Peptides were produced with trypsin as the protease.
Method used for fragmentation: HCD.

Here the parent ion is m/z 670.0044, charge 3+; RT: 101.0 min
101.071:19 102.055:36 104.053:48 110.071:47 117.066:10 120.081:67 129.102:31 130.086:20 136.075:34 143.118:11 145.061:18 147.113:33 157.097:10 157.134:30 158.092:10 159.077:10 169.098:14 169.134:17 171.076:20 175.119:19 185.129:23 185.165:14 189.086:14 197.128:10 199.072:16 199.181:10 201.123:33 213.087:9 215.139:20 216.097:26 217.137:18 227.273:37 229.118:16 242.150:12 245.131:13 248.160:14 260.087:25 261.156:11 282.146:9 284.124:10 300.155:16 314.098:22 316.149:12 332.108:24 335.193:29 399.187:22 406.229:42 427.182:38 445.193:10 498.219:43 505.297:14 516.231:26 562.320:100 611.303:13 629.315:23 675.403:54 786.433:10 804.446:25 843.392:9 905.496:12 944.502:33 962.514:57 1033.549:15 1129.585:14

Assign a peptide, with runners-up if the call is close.
  ESDLALMTNAGTEIGVASTK [confident]

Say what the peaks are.
102.055 a1 | 104.053 immonium M | 129.102 y1-H2O | 130.086 y1-NH3 | 147.113 y1 | 157.097 int(GV) | 157.134 int(LA-CO) | 159.077 int(GT) | 185.129 int(LA) | 189.086 a2 | 199.072 b2-H2O | 201.123 int(DL-CO) | 216.097 int(TN) | 217.137 int(LM-CO) | 229.118 int(DL) | 245.131 int(LM) | 248.160 y2 | 300.155 int(DLA) | 314.098 b3-H2O | 316.149 int(SDL) | 332.108 b3 | 335.193 y3 | 406.229 y4 | 427.182 b4-H2O | 445.193 b4 | 498.219 b5-H2O | 505.297 y5 | 516.231 b5 | 562.320 y6 | 611.303 b6-H2O | 629.315 b6 | 675.403 y7 | 786.433 y8-H2O | 804.446 y8 | 843.392 b8-H2O | 905.496 y9 | 944.502 y10-H2O | 962.514 y10 | 1033.549 y11 | 1129.585 y12-H2O

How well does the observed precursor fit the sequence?
Using the theoretical m/z of 670.0016, one obtains an error of +4.1 ppm.

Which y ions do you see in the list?
y1, y2, y3, y4, y5, y6, y7, y8, y9, y10 and y11.

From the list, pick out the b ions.
b3, b4, b5 and b6.